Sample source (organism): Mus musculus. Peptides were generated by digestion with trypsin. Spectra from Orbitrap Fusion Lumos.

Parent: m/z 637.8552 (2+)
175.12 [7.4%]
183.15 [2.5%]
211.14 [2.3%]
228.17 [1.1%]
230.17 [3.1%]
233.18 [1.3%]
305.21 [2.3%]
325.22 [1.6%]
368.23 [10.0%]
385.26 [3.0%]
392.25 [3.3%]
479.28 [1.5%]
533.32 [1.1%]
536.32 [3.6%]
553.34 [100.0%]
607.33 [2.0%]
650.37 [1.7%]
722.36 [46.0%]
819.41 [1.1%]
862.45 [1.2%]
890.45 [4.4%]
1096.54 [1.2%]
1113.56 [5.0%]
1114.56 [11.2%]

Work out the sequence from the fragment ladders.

Taking the precursor at m/z 637.8552 with its charge of 2+, we get a neutral mass of 1273.696 Da.

The y-ion series, read from the C-terminus, with a start of 19.018 (water plus a proton):
y1 175.12: +156.10 = R
y3 385.26: +210.14 = a gap that may be L/I + P (this step gives no order)
y5 553.34: +168.08 = a gap that may be A + P (this step gives no order)
Subtracting the last y ion from MH+: 721.36 = a stretch that the mass alone does not identify

b ions, from the N-terminus, starting at a proton (1.007):
b1 392.25: +391.24 = S with the terminal +304.21
b2 479.28: +87.03 = S
b3 607.33: +128.05 = Q
b4 722.36: +115.03 = D
b5 819.41: +97.05 = P
b6 890.45: +71.04 = A
Step from the last b ion to MH+ less water: 366.24 = a stretch that the mass alone does not identify

Reading, N- to C-terminus: [TMTpro]-SSQDPA<gap 210.14>R (unresolved stretches are given as masses).

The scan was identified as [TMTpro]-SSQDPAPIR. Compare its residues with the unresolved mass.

210.14: PI, 210.137 by calculation
The peptide's calculated mass is 1273.695 Da.

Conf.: 99%
Ion assignments:
y1 175.12
internal PI-CO 183.15
internal PI 211.14
cleaved tag 305.21
y3-NH3 368.23
y3 385.26
b1 392.25
b2 479.28
y5-NH3 536.32
y5 553.34
b3 607.33
b4 722.36
b5 819.41
a6 862.45
b6 890.45